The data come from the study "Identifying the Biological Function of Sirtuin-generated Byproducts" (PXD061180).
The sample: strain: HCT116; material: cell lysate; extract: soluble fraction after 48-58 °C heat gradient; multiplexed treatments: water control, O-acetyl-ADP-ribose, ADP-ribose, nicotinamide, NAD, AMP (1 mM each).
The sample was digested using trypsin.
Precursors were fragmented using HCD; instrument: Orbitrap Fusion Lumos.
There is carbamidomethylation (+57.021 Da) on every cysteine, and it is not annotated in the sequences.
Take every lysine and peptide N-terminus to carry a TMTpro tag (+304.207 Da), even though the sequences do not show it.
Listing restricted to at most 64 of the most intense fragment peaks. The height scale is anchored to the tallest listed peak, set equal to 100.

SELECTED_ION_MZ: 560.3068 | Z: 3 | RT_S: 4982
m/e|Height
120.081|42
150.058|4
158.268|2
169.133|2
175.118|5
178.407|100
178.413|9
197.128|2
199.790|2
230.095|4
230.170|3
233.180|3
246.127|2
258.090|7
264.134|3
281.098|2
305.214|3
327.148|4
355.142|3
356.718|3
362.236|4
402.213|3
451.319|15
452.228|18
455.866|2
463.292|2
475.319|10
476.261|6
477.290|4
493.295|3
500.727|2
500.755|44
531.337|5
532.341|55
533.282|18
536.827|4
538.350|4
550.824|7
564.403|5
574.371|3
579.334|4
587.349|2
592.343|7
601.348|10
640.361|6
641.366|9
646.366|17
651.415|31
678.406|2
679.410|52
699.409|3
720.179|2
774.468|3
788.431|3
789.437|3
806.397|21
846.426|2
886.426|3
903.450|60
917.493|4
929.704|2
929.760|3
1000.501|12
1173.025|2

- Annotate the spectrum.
  175.118 -> y1 +R; 476.261 -> y4 +GPF; 533.282 -> y5 +G; 646.366 -> y6 +L; 806.397 -> y7 +C; 903.450 -> y8 +P; 452.228 -> y8(2+); 1000.501 -> y9 +P; 500.755 -> y9(2+); 362.236 -> b1 +G; 475.319 -> b2 +L; 532.341 -> b3 +G; 679.410 -> b4 +F; 402.213 -> y3-17; 886.426 -> y8-17; 651.415 -> a4; 230.095 -> int PC-28; 258.090 -> int PC; 355.142 -> int PPC; 120.081 -> imm. F; 305.214 -> whole tag

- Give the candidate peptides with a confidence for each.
  GLGFPPCLGGPFR (99%)

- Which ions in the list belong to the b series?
  b1, b2, b3 and b4.

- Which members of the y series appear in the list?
  y1, y4, y5, y6, y7, y8 and y9.

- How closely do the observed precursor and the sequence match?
  The theoretical value, m/z 560.3068, yields a relative error of 0.0 ppm.